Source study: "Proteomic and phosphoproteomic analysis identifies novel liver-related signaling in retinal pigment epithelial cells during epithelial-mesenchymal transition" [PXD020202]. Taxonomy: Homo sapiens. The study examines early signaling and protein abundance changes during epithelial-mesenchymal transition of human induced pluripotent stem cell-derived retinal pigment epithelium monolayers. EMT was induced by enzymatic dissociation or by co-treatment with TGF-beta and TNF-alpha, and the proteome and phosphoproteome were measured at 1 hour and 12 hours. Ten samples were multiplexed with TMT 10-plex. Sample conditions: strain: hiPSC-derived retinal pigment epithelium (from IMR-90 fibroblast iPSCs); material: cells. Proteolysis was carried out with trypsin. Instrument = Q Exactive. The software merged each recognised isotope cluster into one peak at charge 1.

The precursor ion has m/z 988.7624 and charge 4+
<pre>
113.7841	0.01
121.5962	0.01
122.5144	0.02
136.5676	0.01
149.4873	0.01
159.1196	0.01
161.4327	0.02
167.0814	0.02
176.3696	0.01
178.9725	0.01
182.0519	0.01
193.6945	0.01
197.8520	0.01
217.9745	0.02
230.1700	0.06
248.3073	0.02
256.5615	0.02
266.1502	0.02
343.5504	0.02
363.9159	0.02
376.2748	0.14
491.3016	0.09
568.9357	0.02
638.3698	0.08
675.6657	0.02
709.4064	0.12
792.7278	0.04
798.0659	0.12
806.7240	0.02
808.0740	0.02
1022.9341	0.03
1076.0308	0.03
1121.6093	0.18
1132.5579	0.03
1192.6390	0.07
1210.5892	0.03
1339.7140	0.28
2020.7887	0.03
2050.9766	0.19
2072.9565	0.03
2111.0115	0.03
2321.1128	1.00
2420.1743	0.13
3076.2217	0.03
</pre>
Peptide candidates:
#1 (+229.16)-LESLSAESHRPPGNC(+57.02)GEVNGVIAGVAPSVEAFDK(+229.16), probability 90%
Modifications: a TMT 6/10/11-plex tag on the N-terminus, carbamidomethylation on C15 and a TMT 6/10/11-plex tag on K34; Chemical formula: C165[13C]8H277N45[15N]2O56S; Theoretical neutral mass: 3951.0202 Da; Precursor mass error: +0.1 ppm; Explained intensity: 77%; Bonds covered: 11 of 33; Source protein: Adenylyl cyclase-associated protein 2 (CAP2, P40123); Taxon: Homo sapiens; Order not shown by the fragments: L1-R10, P11-E17, V18-N19, I22-V25, P27-E30
Fragment matches: 230.1700: cleaved tag; 376.2748: y1; 491.3016: y2; 638.3698: y3; 709.4064: y4; 1121.6093: y8; 1132.5579: b19 2+; 1192.6390: y9; 1210.5892: b21 2+; 1339.7140: b10; 2050.9766: b17; 2321.1128: b20; 2420.1743: b21